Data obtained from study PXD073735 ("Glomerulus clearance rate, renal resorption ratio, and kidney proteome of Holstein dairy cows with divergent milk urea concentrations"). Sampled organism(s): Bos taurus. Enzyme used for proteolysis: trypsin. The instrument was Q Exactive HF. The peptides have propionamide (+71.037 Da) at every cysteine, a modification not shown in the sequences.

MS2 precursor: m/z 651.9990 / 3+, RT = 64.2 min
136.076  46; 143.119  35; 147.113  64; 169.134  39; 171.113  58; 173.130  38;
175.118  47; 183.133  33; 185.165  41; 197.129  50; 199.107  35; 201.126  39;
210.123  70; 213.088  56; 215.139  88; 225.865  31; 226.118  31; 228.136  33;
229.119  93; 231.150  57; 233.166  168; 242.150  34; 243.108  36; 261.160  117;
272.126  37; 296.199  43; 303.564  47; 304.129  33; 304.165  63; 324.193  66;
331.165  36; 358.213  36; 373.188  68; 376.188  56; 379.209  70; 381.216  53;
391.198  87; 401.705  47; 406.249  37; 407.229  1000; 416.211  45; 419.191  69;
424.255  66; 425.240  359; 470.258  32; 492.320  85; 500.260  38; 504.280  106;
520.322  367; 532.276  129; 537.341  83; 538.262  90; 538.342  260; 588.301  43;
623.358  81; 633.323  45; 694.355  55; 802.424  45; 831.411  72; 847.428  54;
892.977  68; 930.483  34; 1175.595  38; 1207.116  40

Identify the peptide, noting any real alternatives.
LFLNQYSASVHSLDGFR
ID confidence: confident
Alternative assignments: none

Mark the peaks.
a2 233.166, b2 261.160, y7 831.411, y3 379.209, y5 2+ 304.165, y6 694.355, y15 2+ 847.428, y1 175.118, Imm-Y 136.076, y7 2+ 416.211, y11 2+ 588.301, y9-H2O 2+ 500.260, y11 1175.595, y8 930.483